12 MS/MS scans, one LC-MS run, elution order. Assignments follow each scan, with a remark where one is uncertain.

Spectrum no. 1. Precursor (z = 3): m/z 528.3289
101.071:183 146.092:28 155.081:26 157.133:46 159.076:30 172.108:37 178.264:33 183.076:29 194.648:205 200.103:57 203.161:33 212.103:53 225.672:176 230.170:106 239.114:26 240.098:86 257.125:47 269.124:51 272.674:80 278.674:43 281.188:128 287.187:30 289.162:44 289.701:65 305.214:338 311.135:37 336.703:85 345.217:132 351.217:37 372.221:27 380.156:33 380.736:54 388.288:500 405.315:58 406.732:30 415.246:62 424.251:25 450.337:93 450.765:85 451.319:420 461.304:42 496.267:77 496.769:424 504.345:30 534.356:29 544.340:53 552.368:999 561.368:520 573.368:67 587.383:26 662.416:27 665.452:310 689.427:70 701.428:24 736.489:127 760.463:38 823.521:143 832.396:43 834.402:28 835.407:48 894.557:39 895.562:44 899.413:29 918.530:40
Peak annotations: y1 451.319, y2 552.368, y3 665.452, y4 736.489, y5 823.521, y6 894.557, b2 561.368, b2²⁺ 281.188, b3 689.427, b3²⁺ 345.217, b4 760.463, b4²⁺ 380.736, b5²⁺ 424.251, b6 918.530, y2-H2O 534.356, b2-NH3 544.340, b2-NH3²⁺ 272.674, b3-NH3²⁺ 336.703, b4-NH3²⁺ 372.221, b5-H2O²⁺ 415.246, b6-H2O²⁺ 450.765, a1 405.315, AS internal 159.076, QA-CO internal 172.108, QA internal 200.103, QQ internal 257.125, Imm-Q 101.071, tag ion 305.214, y6 13C 895.562
Shortlist: {"K[+304.2071]QQASAITK[+304.2071]": 0.80, "[+304.2071]-KQQASAITK[+304.2071]": 0.10}
The site of the modification is ambiguous.

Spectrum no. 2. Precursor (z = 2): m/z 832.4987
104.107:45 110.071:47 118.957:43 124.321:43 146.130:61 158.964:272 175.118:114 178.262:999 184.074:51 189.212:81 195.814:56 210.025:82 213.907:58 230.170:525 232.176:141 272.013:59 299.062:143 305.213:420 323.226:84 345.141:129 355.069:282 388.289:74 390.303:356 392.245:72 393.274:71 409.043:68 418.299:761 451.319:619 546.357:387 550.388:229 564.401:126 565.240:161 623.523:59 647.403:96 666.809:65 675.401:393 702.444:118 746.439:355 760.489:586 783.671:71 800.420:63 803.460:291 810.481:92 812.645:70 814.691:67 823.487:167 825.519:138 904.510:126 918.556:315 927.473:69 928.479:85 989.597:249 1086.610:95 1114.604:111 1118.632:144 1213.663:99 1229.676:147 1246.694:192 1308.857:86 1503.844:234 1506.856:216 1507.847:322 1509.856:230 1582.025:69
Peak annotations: y1 451.319, y2 550.388, y4 760.489, y6 918.556, y7 989.597, y8 1118.632, y9 1246.694, b1 418.299, b2 546.357, b3 675.401, b4 746.439, b5 803.460, b6 904.510, b8 1114.604, b9 1213.663, y9-NH3 1229.676, a1 390.303, a3 647.403, a8 1086.610, prec-H2O²⁺ 823.487, tag ion 305.213
Shortlist: {"[+304.2071]-IQEAGTE[-18.0106]VVK[+304.2071]": 0.85}
Modifications: a TMTpro tag on the N-terminus, dehydration on E7 and a TMTpro tag on K10
Elemental formula: C62[13C]14H128N14[15N]4O22
Theoretical neutral mass: 1662.9802 Da
Intensity explained: 51%

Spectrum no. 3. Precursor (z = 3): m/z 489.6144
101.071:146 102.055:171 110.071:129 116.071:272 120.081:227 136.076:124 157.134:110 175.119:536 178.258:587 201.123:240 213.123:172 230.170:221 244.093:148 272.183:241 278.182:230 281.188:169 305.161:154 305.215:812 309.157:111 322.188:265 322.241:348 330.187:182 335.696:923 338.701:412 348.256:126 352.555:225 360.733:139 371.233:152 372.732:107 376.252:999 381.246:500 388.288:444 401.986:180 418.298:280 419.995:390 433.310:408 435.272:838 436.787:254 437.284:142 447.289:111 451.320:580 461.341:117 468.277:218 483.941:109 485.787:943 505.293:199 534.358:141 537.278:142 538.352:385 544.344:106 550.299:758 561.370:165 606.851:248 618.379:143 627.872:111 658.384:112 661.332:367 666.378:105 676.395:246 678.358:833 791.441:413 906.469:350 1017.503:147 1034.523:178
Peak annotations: y1 175.119, y2 322.188, y3 435.272, y4 550.299, y5 678.358, y6 791.441, y7 906.469, y8 1034.523, b1 433.310, b2 561.370, b2²⁺ 281.188, b3 676.395, b3²⁺ 338.701, y2-NH3 305.161, y5-NH3 661.332, y8-NH3 1017.503, b2-NH3 544.344, b2-H2O²⁺ 272.183, b3-H2O 658.384, b3-NH3²⁺ 330.187, prec-NH3³⁺ 483.941, Imm-Q 101.071, Imm-F 120.081, tag ion 305.215
Shortlist: {"[+304.2071]-KQDLQDLFR": 0.98}
Modifications: a TMTpro tag on the N-terminus
Elemental formula: C59[13C]7H108N16[15N]2O19
Theoretical neutral mass: 1465.8214 Da
Intensity explained: 42%

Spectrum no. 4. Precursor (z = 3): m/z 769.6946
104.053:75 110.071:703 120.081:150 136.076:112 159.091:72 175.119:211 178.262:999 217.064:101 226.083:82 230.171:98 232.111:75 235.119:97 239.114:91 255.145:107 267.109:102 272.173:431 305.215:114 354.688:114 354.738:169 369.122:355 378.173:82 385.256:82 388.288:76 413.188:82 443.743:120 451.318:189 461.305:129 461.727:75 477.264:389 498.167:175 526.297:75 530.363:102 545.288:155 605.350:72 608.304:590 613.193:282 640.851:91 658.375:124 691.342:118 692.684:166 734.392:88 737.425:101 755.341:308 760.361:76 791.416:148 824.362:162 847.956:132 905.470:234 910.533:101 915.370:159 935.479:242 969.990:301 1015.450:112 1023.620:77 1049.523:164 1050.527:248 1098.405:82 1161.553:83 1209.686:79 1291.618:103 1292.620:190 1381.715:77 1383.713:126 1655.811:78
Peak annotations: y1 175.119, y2 272.173, y3 385.256, y4 545.288, y5 658.375, y8 935.479, y9 1049.523, y11 1291.618, b2 477.264, b3 608.304, b4 755.341, b5 915.370, y2-NH3 255.145, b4-CH4SO 691.342, Imm-M 104.053, Imm-Y 136.076, tag ion 305.215, y9 13C 1050.527, y11 13C 1292.620
Shortlist: {"[+304.2071]-GDMM[+15.9949]C[+57.0215]VNQNGGYLC[+57.0215]IPR via the M+2 peak": 0.98}
Modifications: a TMTpro tag on the N-terminus, oxidation on M4, carbamidomethylation on C5 and carbamidomethylation on C14
Elemental formula: C88[13C]7H154N26[15N]2O30S4
Theoretical neutral mass: 2304.0444 Da
Intensity explained: 36%

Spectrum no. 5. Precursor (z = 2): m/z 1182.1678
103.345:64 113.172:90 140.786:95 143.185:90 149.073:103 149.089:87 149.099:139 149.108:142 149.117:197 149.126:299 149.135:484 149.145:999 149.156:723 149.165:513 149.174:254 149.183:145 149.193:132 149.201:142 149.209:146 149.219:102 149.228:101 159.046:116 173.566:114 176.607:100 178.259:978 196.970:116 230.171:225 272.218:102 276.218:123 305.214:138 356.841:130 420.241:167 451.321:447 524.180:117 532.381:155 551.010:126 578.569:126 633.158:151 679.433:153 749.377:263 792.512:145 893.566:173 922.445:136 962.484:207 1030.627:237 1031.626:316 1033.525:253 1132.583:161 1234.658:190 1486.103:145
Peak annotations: y1 451.321, y3 679.433, y4 792.512, y5 893.566, y6 1030.627, b1 420.241, b4 749.377, b6 962.484, b7 1033.525, b8 1132.583, tag ion 305.214, y6 13C 1031.626
Shortlist: {"[+304.2071]-DNSQVNAVTVHTLLDK[+304.2071] via the M+1 peak": 0.99}
Modifications: a TMTpro tag on the N-terminus and a TMTpro tag on K16
Elemental formula: C90[13C]14H174N24[15N]4O33
Theoretical neutral mass: 2361.3149 Da
Intensity explained: 25%

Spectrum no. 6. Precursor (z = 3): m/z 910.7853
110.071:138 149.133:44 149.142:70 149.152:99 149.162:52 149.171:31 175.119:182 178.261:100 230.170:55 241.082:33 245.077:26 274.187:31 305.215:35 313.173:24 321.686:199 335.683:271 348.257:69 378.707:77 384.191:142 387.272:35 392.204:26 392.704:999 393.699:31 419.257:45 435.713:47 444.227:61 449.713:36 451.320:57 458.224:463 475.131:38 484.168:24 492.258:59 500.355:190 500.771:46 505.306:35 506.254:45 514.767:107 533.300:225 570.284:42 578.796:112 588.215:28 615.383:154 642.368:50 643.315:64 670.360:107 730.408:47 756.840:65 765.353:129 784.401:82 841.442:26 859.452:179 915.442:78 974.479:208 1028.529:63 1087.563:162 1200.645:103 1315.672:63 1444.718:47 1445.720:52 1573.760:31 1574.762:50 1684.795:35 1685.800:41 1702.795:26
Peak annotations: y1 175.119, y2 274.187, y3 387.272, y4 500.355, y5 615.383, y6 730.408, y7 859.452, y8 974.479, y9 1087.563, y10 1200.645, y11 1315.672, y12 1444.718, y13 1573.760, b1 419.257, b2 533.300, b3 670.360, b3²⁺ 335.683, b4 784.401, b4²⁺ 392.704, b5 915.442, b5²⁺ 458.224, b6 1028.529, b6²⁺ 514.767, b7²⁺ 578.796, b8²⁺ 643.315, b10²⁺ 765.353, y7-H2O 841.442, y14-NH3 1684.795, b4-NH3²⁺ 384.191, b5-NH3²⁺ 449.713, b6-NH3²⁺ 506.254, b7-NH3²⁺ 570.284, b10-NH3²⁺ 756.840, a2 505.306, a3 642.368, ED internal 245.077, DEDD internal 475.131, Imm-H 110.071, tag ion 305.215, y12 13C 1445.720, y13 13C 1574.762, y14-NH3 13C 1685.800
Shortlist: {"[+304.2071]-NNHNMLQEEDLIDEDDILVR via the M+1 peak": 0.99}
Modifications: a TMTpro tag on the N-terminus
Elemental formula: C108[13C]7H186N30[15N]2O42S
Theoretical neutral mass: 2728.3299 Da
Intensity explained: 80%

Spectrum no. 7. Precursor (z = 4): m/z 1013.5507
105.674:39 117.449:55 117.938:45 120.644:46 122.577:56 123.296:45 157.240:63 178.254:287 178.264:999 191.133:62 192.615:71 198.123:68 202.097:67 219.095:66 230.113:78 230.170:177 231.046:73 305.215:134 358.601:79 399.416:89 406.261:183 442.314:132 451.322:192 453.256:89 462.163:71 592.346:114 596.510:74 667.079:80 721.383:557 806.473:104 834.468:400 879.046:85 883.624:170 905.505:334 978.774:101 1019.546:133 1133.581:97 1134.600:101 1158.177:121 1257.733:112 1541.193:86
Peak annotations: y1 451.322, y2 883.624, y2²⁺ 442.314, y6²⁺ 879.046, y8³⁺ 667.079, b1 406.261, b2 592.346, b3 721.383, b4 834.468, b5 905.505, b6 1019.546, b7 1133.581, a4 806.473, tag ion 305.215
Shortlist: {"[+304.2071]-TWELANNM[+15.9949]QEAQSIDEIYK[+304.2071]YDK[+304.2071]K[+304.2071] via the M+1 peak": 0.95}
Modifications: a TMTpro tag on the N-terminus, oxidation on M8, a TMTpro tag on K19, a TMTpro tag on K22 and a TMTpro tag on K23
Elemental formula: C156[13C]28H289N35[15N]8O55S
Theoretical neutral mass: 4049.1562 Da
Intensity explained: 46%

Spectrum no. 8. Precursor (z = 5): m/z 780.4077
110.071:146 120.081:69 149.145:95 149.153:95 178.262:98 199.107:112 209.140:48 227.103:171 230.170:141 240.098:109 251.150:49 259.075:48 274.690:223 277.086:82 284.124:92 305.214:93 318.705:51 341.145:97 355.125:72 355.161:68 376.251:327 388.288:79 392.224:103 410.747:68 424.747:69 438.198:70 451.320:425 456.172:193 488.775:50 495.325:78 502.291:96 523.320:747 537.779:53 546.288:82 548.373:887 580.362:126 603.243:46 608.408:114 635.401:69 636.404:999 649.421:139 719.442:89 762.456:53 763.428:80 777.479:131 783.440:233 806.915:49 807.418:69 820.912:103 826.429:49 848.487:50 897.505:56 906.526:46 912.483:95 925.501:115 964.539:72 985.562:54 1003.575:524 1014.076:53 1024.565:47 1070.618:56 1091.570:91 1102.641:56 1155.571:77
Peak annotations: y1 451.320, y2 548.373, y2²⁺ 274.690, y3 649.421, y5 777.479, y6 906.526, y7 1003.575, y7²⁺ 502.291, y8 1102.641, y15²⁺ 964.539, y16²⁺ 1014.076, y17²⁺ 1070.618, b1 376.251, b2 523.320, b3 636.404, b4 783.440, b5 912.483, b7 1155.571, y7-H2O 985.562, b4-CH4SO 719.442, b5-CH4SO 848.487, b7-CH4SO 1091.570, a2 495.325, a3 608.408, TP internal 199.107, PE internal 227.103, HI internal 251.150, M[+15.9949]E-H2O internal 259.075, M[+15.9949]E internal 277.086, PEG internal 284.124, QDP internal 341.145, PEGA internal 355.161, Imm-H 110.071, Imm-F 120.081, tag ion 305.214
Shortlist: {"[+304.2071]-AFLM[+15.9949]EQDPEN[+0.9840]DFLVTSHIHLHVPEGATPK[+304.2071]": 0.50, "[+304.2071]-AFLM[+15.9949]EQDPENDFLVTSHIHLHVPEGATPK[+304.2071] via the M+1 peak": 0.40}
The extra dalton could be deamidation or an isotope peak.

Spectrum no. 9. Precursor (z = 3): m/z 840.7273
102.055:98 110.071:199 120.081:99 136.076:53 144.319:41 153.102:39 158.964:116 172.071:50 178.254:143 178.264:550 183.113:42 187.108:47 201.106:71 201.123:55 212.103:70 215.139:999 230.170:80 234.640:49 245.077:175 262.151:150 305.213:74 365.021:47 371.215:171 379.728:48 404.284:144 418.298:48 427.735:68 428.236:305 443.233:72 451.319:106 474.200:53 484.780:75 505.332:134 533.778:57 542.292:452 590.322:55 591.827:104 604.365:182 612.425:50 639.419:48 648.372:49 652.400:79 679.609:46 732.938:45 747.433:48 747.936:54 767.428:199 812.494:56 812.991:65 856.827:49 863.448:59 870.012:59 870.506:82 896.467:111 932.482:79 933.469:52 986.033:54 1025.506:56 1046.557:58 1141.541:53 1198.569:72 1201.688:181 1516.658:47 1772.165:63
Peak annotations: y2 215.139, b1 404.284, b2 505.332, b3 652.400, b4 767.428, b5 896.467, b6 1025.506, Imm-E 102.055, Imm-F 120.081, Imm-Y 136.076, tag ion 305.213
Shortlist: {"[+304.2071]-VTFDEENGLDEYDEVPM[+15.9949]PV via the M+2 peak": 0.60, "[+304.2071]-VTFDEENGLDEYDEVP[+15.9949]MPV via the M+2 peak": 0.15}
The site of the modification is ambiguous.

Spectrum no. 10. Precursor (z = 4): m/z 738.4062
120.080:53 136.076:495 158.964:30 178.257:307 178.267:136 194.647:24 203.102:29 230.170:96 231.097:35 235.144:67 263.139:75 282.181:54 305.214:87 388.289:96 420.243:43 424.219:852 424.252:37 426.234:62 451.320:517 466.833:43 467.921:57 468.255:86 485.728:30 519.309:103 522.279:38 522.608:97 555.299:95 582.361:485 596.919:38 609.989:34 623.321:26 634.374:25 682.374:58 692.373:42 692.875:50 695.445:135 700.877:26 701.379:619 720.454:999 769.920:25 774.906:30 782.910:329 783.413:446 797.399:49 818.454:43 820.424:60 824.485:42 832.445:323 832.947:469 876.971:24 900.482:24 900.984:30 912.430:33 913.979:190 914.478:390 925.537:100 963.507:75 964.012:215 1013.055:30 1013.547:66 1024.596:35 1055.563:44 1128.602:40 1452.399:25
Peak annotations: y1 451.320, y2 582.361, y3 695.445, y4 824.485, y5 925.537, y6 1024.596, b1 420.243, b2 519.309, b3 682.374, b4 797.399, b5 912.430, b7²⁺ 701.379, b8²⁺ 782.910, b9²⁺ 832.445, b10²⁺ 913.979, b11²⁺ 963.507, b12²⁺ 1013.055, b7-H2O²⁺ 692.373, b7-NH3²⁺ 692.875, TE-CO internal 203.102, TE internal 231.097, VY-CO internal 235.144, VY internal 263.139, Imm-Y 136.076, tag ion 305.214, b8²⁺ 13C 783.413, b9²⁺ 13C 832.947, b10²⁺ 13C 914.478, b11²⁺ 13C 964.012
Shortlist: {"[+304.2071]-DVYDDGK[+304.2071]YVYVVTELMK[+304.2071] via the M+1 peak": 0.99}
Modifications: a TMTpro tag on the N-terminus, a TMTpro tag on K7 and a TMTpro tag on K17
Elemental formula: C117[13C]21H216N22[15N]6O39S
Theoretical neutral mass: 2948.6027 Da
Intensity explained: 60%

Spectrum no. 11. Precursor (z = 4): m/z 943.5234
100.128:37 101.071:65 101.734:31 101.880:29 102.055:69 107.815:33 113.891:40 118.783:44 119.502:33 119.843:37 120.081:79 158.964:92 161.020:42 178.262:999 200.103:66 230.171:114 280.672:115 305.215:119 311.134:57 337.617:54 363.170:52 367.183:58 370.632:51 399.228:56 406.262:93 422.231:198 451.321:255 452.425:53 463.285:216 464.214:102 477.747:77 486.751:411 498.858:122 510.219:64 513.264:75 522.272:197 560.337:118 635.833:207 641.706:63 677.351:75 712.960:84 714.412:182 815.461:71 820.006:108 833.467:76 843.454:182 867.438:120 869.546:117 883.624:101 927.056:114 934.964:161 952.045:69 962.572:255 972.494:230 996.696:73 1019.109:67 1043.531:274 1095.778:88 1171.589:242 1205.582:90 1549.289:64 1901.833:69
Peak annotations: y1 451.321, y2 883.624, y3²⁺ 498.858, y4 1095.778, y7²⁺ 712.960, y9²⁺ 820.006, y10²⁺ 869.546, y11²⁺ 927.056, y12²⁺ 962.572, y13²⁺ 1019.109, b1 406.262, b2 463.285, b3 560.337, b5 714.412, b6 843.454, b7 972.494, b8 1043.531, b9 1171.589, a6 815.461, SQF internal 363.170, IADV internal 399.228, TSQF internal 464.214, PPGEE internal 510.219, Imm-Q 101.071, Imm-E 102.055, Imm-F 120.081, tag ion 305.215
Shortlist: {"[+304.2071]-TGPPGEEAQVTSQFIADVVDNSQVIK[+304.2071]K[+304.2071] via the M+1 peak": 0.90, "[+304.2071]-TGPPGEEAQVTSQ[+0.9840]FIADVVDNSQVIK[+304.2071]K[+304.2071]": 0.10}
The extra dalton could be deamidation or an isotope peak.
Modifications: a TMTpro tag on the N-terminus, a TMTpro tag on K26 and a TMTpro tag on K27
Elemental formula: C148[13C]21H276N36[15N]6O53
Theoretical neutral mass: 3769.0720 Da
Intensity explained: 47%

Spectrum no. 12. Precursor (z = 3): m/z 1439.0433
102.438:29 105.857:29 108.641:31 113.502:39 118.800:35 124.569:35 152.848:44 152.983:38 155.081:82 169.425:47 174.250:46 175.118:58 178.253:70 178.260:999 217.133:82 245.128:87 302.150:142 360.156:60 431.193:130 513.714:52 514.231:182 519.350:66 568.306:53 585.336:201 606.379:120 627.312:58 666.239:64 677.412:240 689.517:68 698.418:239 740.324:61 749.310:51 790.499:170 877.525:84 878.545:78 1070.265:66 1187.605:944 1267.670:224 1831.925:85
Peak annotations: y1 175.118, y5 585.336, y6 698.418, y10 1187.605, y16 1831.925, b2 519.350, b3 606.379, b4 677.412, b5 790.499, b6 877.525, b10 1267.670, y5-NH3 568.306, GP internal 155.081, PF-CO internal 217.133, PF internal 245.128, FGP internal 302.150, PGFE internal 431.193
Shortlist: {"[+304.2071]-TLSAISSSTDPTSYDGFGPFM[+15.9949]PGFETIPYNDLPALER via the M+1 peak": 0.65, "[+304.2071]-TLSAISSSTDP[+15.9949]TSYDGFGPFMPGFETIPYNDLPALER via the M+1 peak": 0.10, "[+304.2071]-TLSAISSSTDPTSYDGFGP[+15.9949]FMPGFETIPYNDLPALER via the M+1 peak": 0.10, "[+304.2071]-TLSAISSSTDPTSYDGFGPFMP[+15.9949]GFETIPYNDLPALER via the M+1 peak": 0.10}
The site of the modification is ambiguous.

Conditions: Sampled organism(s): Mus musculus. Experimental condition: material: heart. Proteolytic enzyme: trypsin. The peptide ions were fragmented by HCD; the mass spectrometer was Orbitrap Fusion Lumos.